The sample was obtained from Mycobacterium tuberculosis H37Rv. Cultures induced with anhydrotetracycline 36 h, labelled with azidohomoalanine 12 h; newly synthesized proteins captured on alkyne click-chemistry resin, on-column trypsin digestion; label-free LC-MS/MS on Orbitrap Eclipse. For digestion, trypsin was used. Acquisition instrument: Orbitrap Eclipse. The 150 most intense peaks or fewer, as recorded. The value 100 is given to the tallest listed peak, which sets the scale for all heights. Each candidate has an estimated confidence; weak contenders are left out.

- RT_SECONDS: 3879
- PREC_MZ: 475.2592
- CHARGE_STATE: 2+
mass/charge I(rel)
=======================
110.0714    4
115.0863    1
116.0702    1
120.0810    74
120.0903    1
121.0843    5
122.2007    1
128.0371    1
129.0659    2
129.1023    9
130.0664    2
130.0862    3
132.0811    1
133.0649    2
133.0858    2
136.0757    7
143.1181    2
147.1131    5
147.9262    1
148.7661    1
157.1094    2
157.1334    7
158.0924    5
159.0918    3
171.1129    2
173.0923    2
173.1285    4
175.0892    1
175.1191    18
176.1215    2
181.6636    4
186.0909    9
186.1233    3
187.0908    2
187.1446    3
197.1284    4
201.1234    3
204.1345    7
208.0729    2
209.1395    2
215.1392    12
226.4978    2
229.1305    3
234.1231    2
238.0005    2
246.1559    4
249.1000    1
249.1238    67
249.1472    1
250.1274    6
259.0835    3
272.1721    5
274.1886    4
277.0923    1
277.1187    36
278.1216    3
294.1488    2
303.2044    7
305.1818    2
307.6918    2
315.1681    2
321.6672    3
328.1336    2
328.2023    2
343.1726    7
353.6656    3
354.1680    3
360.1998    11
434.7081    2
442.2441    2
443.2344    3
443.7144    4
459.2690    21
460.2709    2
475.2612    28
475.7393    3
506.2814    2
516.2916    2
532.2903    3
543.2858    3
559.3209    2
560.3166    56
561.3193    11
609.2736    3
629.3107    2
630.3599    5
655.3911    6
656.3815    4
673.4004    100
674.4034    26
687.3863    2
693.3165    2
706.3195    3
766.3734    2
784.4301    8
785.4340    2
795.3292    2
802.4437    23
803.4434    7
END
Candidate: FELTVNAR
Confidence in the match: confident
Other possibilities: none close
Modifications: none
Molecular formula: C42H68N12O13
Theoretical neutral mass: 948.5029 Da
Mass error: +1.0 ppm
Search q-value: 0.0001
Organism: Mycobacterium tuberculosis
Observed mass: 948.504 Da
Order not shown by the fragments: none
Peak identities: imm. F 120.0810; imm. F M+1 121.0843; y1-H2O 157.1094; y1-NH3 158.0924; internal TV-CO 173.1285; y1 175.1191; y1 M+1 176.1215; internal LT-CO 187.1446; internal LT-H2O 197.1284; internal TV 201.1234; internal LT 215.1392; y2-NH3 229.1305; y2 246.1559; a2 249.1238; a2 M+1 250.1274; b2 277.1187; b2 M+1 278.1216; internal TVN 315.1681; y6-H2O^2+ 328.2023; y3-NH3 343.1726; y3 360.1998; y4-NH3 442.2441; y4 459.2690; y4 M+1 460.2709; prec^2+ 475.2612; y5-NH3 543.2858; y5 560.3166; y5 M+1 561.3193; y6-H2O 655.3911; y6 673.4004; y6 M+1 674.4034; y7-H2O 784.4301; y7-H2O M+1 785.4340; y7 802.4437; y7 M+1 803.4434